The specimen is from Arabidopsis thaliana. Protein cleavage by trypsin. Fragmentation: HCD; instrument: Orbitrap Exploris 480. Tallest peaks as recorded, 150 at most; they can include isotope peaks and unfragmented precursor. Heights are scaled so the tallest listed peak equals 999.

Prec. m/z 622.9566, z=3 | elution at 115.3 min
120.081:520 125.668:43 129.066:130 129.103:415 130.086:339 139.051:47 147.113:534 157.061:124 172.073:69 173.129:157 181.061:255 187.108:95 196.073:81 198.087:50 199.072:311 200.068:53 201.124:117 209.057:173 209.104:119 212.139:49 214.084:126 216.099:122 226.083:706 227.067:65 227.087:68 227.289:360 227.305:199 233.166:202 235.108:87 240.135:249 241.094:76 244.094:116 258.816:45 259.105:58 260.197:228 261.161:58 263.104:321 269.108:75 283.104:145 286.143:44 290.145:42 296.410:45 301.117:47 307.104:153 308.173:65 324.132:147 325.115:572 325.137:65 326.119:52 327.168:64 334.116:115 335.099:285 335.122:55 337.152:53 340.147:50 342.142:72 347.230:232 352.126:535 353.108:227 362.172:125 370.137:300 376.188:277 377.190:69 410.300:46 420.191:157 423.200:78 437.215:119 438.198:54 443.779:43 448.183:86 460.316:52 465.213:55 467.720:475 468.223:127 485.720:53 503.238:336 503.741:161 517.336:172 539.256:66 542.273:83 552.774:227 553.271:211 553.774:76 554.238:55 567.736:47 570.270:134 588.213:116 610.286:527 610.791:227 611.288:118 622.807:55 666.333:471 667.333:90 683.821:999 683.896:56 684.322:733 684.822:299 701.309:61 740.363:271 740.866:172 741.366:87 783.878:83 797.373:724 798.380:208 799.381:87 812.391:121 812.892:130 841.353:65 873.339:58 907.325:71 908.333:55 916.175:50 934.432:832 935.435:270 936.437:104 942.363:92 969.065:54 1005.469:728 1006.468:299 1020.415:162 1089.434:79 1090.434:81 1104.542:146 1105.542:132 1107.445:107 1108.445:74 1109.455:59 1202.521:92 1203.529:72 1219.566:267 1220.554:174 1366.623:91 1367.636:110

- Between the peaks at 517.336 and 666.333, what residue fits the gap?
  A residue mass of 148.997, that of cysteine (C) with methylthio (MMTS) blocking, matches the observed gap of 148.997.

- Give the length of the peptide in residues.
  Number of residues: 17.

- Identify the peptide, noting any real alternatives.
  ENGSLFDVAHMC(+45.99)GLSLK (prob. 99%)

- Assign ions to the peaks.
  147.113: y1 | 260.197: y2 | 347.230: y3 | 460.316: y4 | 517.336: y5 | 666.333: y6 | 797.373: y7 | 934.432: y8 | 467.720: y8²⁺ | 1005.469: y9 | 503.238: y9²⁺ | 1104.542: y10 | 552.774: y10²⁺ | 1219.566: y11 | 610.286: y11²⁺ | 1366.623: y12 | 683.821: y12²⁺ | 740.363: y13²⁺ | 783.878: y14²⁺ | 812.391: y15²⁺ | 244.094: b2 | 301.117: b3 | 129.103: y1-H2O | 130.086: y1-NH3 | 226.083: b2-H2O | 227.067: b2-NH3 | 283.104: b3-H2O | 370.137: b4-H2O | 216.099: a2 | 172.073: internal-NG | 173.129: internal-SL-CO | 201.124: internal-SL | 209.104: internal-AH | 233.166: internal-LF-CO | 235.108: internal-FD-CO | 241.094: internal-NGS-H2O | 259.105: internal-NGS | 261.161: internal-LF | 263.104: internal-FD | 269.108: internal-HM | 308.173: internal-VAH | 340.147: internal-AHM | 362.172: internal-FDV | 376.188: internal-LFD | 423.200: internal-DVAH | 120.081: Imm-F | 227.087: b2-H2O isotope | 377.190: internal-LFD isotope | 468.223: y8²⁺ isotope | 503.741: y9²⁺ isotope | 553.271: y10²⁺ isotope | 553.774: y10²⁺ 2nd isotope | 610.791: y11²⁺ isotope | 611.288: y11²⁺ 2nd isotope | 667.333: y6 isotope | 684.322: y12²⁺ isotope | 684.822: y12²⁺ 2nd isotope | 740.866: y13²⁺ isotope | 741.366: y13²⁺ 2nd isotope | 798.380: y7 isotope | 799.381: y7 2nd isotope | 812.892: y15²⁺ isotope | 935.435: y8 isotope | 936.437: y8 2nd isotope | 1006.468: y9 isotope | 1105.542: y10 isotope | 1367.636: y12 isotope

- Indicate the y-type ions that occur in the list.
  y1, y2, y3, y4, y5, y6, y7, y8, y9, y10, y11, y12, y13, y14 and y15.

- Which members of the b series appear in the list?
  b2 and b3.

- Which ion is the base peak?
  m/z 683.821 is due to y12²⁺, that is, the last 12 residues (FDVAHMCGLSLK), charge 2+.